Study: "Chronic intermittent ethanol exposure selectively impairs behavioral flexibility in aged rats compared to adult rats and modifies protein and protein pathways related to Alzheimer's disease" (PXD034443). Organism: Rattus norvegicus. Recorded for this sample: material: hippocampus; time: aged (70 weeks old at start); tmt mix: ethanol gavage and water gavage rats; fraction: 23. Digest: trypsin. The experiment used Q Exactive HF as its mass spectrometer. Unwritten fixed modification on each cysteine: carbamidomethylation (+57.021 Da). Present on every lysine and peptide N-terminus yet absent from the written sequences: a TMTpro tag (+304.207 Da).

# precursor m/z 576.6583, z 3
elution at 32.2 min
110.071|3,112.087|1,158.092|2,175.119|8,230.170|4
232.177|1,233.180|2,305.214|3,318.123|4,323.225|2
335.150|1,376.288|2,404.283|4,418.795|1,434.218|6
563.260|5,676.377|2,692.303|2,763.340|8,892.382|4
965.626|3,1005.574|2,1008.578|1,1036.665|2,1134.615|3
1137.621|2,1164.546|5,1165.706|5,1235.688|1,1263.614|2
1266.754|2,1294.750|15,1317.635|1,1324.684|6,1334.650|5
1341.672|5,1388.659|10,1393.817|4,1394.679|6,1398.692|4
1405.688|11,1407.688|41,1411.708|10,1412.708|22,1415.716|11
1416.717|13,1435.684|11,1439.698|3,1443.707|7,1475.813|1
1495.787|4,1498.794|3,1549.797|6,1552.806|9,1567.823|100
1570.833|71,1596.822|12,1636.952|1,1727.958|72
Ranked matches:
1) VKEAEEVCR (90%)
Modifications: only the fixed ones; Molecular formula: C61[13C]14H128N16[15N]4O23S; Mass error: -0.1 ppm; Cleavages seen: 8 of 8; Protein: Formin 2 (Fmn2, A0A8I6AUE2); Taxon: Rattus norvegicus; Order not shown by the fragments: none
Interpreted peaks: 1727.958 (p), 1294.750 (b6), 763.340 (y6), 175.119 (y1), 1324.684 (y8), 434.218 (y3), 563.260 (y4), 1165.706 (b5), 1393.817 (b7), 404.283 (b1), 318.123 (y2-NH3), 892.382 (y7), 965.626 (b3), 305.214 (intact tag), 1266.754 (a6), 1036.665 (b4), 158.092 (y1-NH3), 376.288 (a1), 692.303 (y5), 335.150 (y2), 112.087 (immonium R-NH3), 418.795 (b2++)